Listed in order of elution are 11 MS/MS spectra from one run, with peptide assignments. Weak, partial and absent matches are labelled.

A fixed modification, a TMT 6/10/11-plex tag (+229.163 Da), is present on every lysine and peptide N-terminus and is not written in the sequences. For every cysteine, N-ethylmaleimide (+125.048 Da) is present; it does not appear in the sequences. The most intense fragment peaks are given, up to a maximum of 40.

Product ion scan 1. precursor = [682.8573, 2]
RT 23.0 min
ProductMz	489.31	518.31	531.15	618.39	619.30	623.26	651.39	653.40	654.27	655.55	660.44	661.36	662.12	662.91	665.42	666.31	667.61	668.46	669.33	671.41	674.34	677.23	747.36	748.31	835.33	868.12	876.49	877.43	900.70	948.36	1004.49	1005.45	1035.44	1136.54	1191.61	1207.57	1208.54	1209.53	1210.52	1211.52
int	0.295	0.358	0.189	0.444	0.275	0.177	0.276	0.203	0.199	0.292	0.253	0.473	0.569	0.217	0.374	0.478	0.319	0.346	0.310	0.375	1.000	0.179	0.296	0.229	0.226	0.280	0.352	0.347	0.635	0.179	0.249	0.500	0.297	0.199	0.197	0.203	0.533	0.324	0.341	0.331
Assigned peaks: 489.31 = y3; 747.36 = y5; 876.49 = b6; 1004.49 = b7; 618.39 = y4 or b4
Putative IDs:
- TSLSEEQWR, probability 0.99
Modifications: only the fixed ones | Monoisotopic mass: 1363.6935 Da | Bonds covered: 3 of 8 | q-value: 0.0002 | Observed mass: 1363.700 Da | Order not fixed by the main ion series: T1-S4, W8-R9

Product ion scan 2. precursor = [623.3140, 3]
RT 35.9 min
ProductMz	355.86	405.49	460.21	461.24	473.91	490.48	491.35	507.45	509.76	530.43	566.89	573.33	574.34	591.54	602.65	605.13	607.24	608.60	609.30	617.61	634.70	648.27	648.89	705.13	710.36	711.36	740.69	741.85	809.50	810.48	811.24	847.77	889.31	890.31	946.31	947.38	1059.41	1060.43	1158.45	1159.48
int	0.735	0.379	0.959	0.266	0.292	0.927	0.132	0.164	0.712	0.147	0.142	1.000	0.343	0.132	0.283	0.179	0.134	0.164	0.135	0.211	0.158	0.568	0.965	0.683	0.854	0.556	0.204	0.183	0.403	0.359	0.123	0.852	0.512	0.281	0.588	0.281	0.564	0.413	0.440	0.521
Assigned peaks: 460.21 = y4; 573.33 = y5; 710.36 = y6; 355.86 = y6^2+; 809.50 = y7; 405.49 = y7^2+; 490.48 = y9^2+; 605.13 = y11^2+; 889.31 = b5; 946.31 = b6; 1059.41 = b7; 530.43 = b7^2+; 1158.45 = b8; 648.27 = b9^2+; 705.13 = b10^2+; 740.69 = b11^2+; 847.77 = b13^2+; 617.61 = parent-H2O^3+; 461.24 = y4 M+1; 574.34 = y5 M+1; 890.31 = b5 M+1; 947.38 = b6 M+1; 1060.43 = b7 M+1
Putative IDs:
- CSDNDGIVHIAVDR, probability 0.99
Modifications: only the fixed ones | Monoisotopic mass: 1866.9097 Da | Bonds covered: 9 of 13 | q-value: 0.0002 | Observed mass: 1866.920 Da | Order not fixed by the main ion series: C1-D3, N4-D5, V12-D13

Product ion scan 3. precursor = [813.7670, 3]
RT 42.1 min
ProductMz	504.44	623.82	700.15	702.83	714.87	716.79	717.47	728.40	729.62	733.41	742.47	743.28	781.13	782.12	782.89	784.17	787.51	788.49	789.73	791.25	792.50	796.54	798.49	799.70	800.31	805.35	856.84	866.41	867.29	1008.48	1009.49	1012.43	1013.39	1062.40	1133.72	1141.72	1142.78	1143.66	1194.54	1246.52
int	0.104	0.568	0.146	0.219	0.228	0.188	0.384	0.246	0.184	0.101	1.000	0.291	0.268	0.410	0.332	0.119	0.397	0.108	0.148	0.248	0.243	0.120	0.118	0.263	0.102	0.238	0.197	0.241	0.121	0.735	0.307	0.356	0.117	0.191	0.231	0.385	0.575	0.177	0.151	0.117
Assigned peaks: 787.51 = y11^2+; 866.41 = b6; 733.41 = b5-H2O; 1062.40 = y16^2+ or b8-H2O; 867.29 = b6 M+1
Putative IDs:
- SYSSPDITQALQEEEKR, probability 0.60
Observed mass: 2438.279 Da

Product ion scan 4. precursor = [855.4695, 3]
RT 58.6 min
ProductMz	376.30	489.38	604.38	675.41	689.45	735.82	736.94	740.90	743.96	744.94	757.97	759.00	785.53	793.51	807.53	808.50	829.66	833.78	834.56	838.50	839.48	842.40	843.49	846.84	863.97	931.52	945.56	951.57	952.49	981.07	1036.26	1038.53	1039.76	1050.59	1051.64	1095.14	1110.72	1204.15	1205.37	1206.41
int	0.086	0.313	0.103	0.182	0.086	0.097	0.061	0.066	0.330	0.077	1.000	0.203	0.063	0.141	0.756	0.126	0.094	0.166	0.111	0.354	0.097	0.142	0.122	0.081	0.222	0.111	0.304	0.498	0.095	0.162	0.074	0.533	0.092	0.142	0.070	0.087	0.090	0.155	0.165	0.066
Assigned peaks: 376.30 = y1; 489.38 = y2; 604.38 = y3; 675.41 = y4; 838.50 = y5; 951.57 = y6; 1050.59 = y7; 1110.72 = y14^2+; 740.90 = y14^3+; 689.45 = b7^2+; 757.97 = b8^2+; 807.53 = b9^2+; 863.97 = b10^2+; 981.07 = b12^2+; 1038.53 = b13^2+; 1095.14 = b14^2+; 945.56 = b11^2+ or b4-H2O; 839.48 = y5 M+1; 952.49 = y6 M+1; 1051.64 = y7 M+1
Putative IDs:
- DKFNECGHVLYADIK, probability 0.99
Modifications: only the fixed ones | Monoisotopic mass: 2563.3713 Da | Bonds covered: 9 of 14 | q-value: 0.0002 | Observed mass: 2563.387 Da | Order not fixed by the main ion series: K2-G7

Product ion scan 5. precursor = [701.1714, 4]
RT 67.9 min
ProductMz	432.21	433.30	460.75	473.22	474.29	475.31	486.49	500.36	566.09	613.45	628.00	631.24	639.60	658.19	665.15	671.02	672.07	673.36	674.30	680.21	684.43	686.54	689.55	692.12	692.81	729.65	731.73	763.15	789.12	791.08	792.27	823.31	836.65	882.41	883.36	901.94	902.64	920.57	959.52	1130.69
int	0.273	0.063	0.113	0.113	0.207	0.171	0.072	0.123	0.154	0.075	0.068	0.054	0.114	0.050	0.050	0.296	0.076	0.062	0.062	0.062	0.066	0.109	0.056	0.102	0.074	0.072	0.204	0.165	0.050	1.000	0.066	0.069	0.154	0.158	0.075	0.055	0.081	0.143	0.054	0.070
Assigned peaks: 473.22 = y2; 920.57 = y6; 460.75 = y6^2+; 1130.69 = y8; 566.09 = y8^2+; 731.73 = y11^2+; 789.12 = y12^2+; 901.94 = y14^2+; 791.08 = y17^3+; 432.21 = b2; 500.36 = b5^2+; 613.45 = b7^2+; 671.02 = b8^2+; 763.15 = b10^2+; 836.65 = b11^2+; 639.60 = y9^2+ or y15^3+; 433.30 = b2 M+1
Putative IDs:
- SDPKLPEDAIFPLPPPRPK, probability 0.99
Modifications: only the fixed ones | Monoisotopic mass: 2800.6460 Da | Bonds covered: 8 of 18 | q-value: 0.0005 | Observed mass: 2800.656 Da | Order not fixed by the main ion series: S1-D2, P3-L5, P6-E7, A9-I10, P12-L13, P14-R17, P18-K19

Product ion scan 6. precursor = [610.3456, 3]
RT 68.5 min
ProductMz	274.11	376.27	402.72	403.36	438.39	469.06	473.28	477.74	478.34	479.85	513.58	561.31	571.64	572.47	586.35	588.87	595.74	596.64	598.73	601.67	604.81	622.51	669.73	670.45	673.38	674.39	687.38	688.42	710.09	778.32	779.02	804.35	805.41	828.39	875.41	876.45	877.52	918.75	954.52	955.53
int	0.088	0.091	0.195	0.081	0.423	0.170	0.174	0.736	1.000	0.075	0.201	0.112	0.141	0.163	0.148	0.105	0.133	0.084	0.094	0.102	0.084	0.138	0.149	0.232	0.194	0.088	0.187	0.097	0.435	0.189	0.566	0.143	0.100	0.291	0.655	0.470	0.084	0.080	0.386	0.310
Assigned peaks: 274.11 = y2; 473.28 = y4; 586.35 = y5; 687.38 = y6; 954.52 = y9; 477.74 = y9^2+; 513.58 = y10^2+; 673.38 = b4; 804.35 = b5; 875.41 = b6; 438.39 = b6^2+; 571.64 = b9^2+; 622.51 = b10^2+; 778.32 = b13^2+; 828.39 = b14^2+; 674.39 = b4 M+1; 688.42 = y6 M+1; 876.45 = b6 M+1
Putative IDs:
- DLNTMAPGLTIQAVR, probability 0.99
Modifications: only the fixed ones | Monoisotopic mass: 1828.0080 Da | Bonds covered: 8 of 14 | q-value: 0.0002 | Observed mass: 1828.015 Da | Order not fixed by the main ion series: D1-T4, P7-L9, Q12-A13

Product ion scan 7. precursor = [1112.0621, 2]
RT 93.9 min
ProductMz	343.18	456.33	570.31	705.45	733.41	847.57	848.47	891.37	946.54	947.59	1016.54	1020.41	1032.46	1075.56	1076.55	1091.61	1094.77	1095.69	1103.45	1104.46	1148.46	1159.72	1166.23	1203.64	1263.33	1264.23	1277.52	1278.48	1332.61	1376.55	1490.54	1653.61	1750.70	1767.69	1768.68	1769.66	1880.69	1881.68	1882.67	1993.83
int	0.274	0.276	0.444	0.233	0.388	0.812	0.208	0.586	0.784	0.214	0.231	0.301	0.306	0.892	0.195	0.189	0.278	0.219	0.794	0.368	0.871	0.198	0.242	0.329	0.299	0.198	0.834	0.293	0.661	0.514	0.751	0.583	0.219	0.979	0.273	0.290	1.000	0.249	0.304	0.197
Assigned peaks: 891.37 = y6; 1020.41 = y7; 1148.46 = y8; 1277.52 = y9; 1376.55 = y10; 1490.54 = y11; 1653.61 = y12; 1767.69 = y13; 1880.69 = y14; 343.18 = b1; 456.33 = b2; 570.31 = b3; 733.41 = b4; 847.57 = b5; 946.54 = b6; 1075.56 = b7; 1203.64 = b8; 1332.61 = b9; 1750.70 = y13-NH3; 705.45 = a4; 1103.45 = parent-H2O^2+; 848.47 = b5 M+1; 947.59 = b6 M+1; 1076.55 = b7 M+1; 1278.48 = y9 M+1; 1768.68 = y13 M+1; 1881.68 = y14 M+1
Putative IDs:
- IINYNVEQECNNFLR, probability 0.99
Modifications: only the fixed ones | Monoisotopic mass: 2222.0993 Da | Bonds covered: 9 of 14 | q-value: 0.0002 | Observed mass: 2222.110 Da | Order not fixed by the main ion series: C10-R15

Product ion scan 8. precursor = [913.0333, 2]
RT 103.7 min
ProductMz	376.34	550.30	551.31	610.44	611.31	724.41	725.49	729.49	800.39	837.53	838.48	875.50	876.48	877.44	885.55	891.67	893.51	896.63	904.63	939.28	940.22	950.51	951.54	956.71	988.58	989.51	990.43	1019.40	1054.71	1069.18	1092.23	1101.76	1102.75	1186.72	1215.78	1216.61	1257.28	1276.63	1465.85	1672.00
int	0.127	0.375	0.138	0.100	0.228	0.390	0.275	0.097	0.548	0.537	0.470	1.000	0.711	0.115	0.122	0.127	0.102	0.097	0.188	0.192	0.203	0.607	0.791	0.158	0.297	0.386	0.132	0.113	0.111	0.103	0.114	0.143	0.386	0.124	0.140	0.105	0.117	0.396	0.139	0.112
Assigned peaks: 376.34 = y1; 550.30 = y3; 875.50 = y6; 988.58 = y7; 1101.76 = y8; 611.31 = b3; 724.41 = b4; 837.53 = b5; 950.51 = b6; 551.31 = y3 M+1; 876.48 = y6 M+1
Putative IDs:
- MSYLLLPLDSSK, probability 0.99
Modifications: only the fixed ones | Monoisotopic mass: 1824.0473 Da | Bonds covered: 6 of 11 | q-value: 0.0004 | Observed mass: 1824.052 Da | Order not fixed by the main ion series: M1-Y3, P7-D9

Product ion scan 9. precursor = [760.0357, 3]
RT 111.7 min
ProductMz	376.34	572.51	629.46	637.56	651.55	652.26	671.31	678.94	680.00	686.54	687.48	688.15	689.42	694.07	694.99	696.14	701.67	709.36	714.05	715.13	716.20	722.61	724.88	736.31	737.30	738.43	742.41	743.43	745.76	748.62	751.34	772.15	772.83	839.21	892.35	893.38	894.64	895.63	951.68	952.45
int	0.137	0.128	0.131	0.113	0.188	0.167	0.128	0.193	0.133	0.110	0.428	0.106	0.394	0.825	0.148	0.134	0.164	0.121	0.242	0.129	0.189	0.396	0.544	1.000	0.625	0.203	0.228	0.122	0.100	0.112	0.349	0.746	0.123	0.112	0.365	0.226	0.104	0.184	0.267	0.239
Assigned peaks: 736.31 = y5; 892.35 = y7; 724.88 = y11^2+; 637.56 = b8^2+; 694.07 = b9^2+; 722.61 = b10^2+; 772.15 = b11^2+; 737.30 = y5 M+1; 893.38 = y7 M+1
Putative IDs:
- GELWDTCNIGVPWYDR, probability 0.90
Modifications: only the fixed ones | Monoisotopic mass: 2277.0727 Da | Bonds covered: 5 of 15 | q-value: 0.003 | Observed mass: 2277.085 Da | Order not fixed by the main ion series: G1-D5, T6-N8, P12-R16

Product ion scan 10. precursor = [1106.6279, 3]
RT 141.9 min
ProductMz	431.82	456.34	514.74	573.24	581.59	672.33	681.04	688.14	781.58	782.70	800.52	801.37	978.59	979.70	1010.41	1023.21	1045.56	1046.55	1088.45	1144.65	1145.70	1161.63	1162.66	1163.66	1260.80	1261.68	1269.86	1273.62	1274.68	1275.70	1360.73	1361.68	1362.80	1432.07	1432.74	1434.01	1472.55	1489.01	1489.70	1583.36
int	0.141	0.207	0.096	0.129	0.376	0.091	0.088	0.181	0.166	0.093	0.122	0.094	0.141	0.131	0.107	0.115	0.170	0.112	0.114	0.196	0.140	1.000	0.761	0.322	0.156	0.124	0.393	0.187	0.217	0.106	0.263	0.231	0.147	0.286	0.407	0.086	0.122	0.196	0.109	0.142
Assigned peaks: 431.82 = y3^2+; 1161.63 = y6; 581.59 = y6^2+; 1260.80 = y7; 1023.21 = y15^2+; 1432.07 = y22^2+; 456.34 = b2; 781.58 = b5; 1045.56 = b7; 1144.65 = b8; 1273.62 = b9; 1360.73 = b10; 681.04 = b10^2+; 800.52 = b13^2+; 782.70 = b5 M+1; 1046.55 = b7 M+1; 1145.70 = b8 M+1; 1162.66 = y6 M+1; 1261.68 = y7 M+1; 1361.68 = b10 M+1
Putative IDs:
- LLPLDTYVESPAAVMDLVPSDKEK, probability 0.90
Modifications: only the fixed ones | Monoisotopic mass: 3316.8449 Da | Bonds covered: 10 of 23 | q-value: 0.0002 | Observed mass: 3316.862 Da | Order not fixed by the main ion series: L1-L2, P3-D5, T6-Y7, P11-A13, V14-L17, P19-D21, K22-K24

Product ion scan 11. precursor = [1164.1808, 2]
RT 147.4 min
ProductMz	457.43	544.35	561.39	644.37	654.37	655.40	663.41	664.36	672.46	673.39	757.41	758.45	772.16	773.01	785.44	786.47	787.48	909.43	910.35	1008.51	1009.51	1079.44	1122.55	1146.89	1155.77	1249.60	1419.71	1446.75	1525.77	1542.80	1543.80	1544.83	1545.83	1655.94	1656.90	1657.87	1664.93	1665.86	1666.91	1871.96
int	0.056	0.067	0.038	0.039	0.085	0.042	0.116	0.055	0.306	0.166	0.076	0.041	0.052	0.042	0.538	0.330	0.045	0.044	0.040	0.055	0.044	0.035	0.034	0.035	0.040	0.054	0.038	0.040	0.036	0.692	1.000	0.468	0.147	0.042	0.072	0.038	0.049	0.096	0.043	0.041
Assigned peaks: 663.41 = y4; 909.43 = y6; 1008.51 = y7; 561.39 = y8^2+; 1249.60 = y9; 1542.80 = y12; 772.16 = y12^2+; 1655.94 = y13; 457.43 = b2; 544.35 = b3; 672.46 = b4; 785.44 = b5; 1664.93 = b13; 1525.77 = y12-NH3; 654.37 = b4-H2O; 644.37 = a4; 757.41 = a5; 664.36 = y4 M+1; 673.39 = b4 M+1; 786.47 = b5 M+1; 1009.51 = y7 M+1
Putative IDs:
- NLSQLPPVQIVMDSLSK, probability 0.99
Modifications: only the fixed ones | Monoisotopic mass: 2326.3336 Da | Bonds covered: 9 of 16 | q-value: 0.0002 | Observed mass: 2326.347 Da | Order not fixed by the main ion series: N1-L2, P6-V8, M12-D13, S14-K17

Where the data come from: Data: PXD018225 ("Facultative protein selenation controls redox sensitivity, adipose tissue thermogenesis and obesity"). The sample derives from Mus musculus. The study developed a mass spectrometric method to detect selenium incorporated into proteins in place of sulfur, focusing on thermogenic adipose tissue in mice. It examined facultative selenocysteine incorporation at cysteine sites such as UCP1 C253 and the effect of dietary selenium supplementation. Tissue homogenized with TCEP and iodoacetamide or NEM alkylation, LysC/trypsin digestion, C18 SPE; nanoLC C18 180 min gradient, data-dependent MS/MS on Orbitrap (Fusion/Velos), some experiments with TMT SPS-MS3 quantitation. Digestion enzyme: trypsin. Fragmentation by CID; spectra measured on LTQ Orbitrap Velos. Low-resolution MS/MS; allow 0.5 m/z on fragment masses.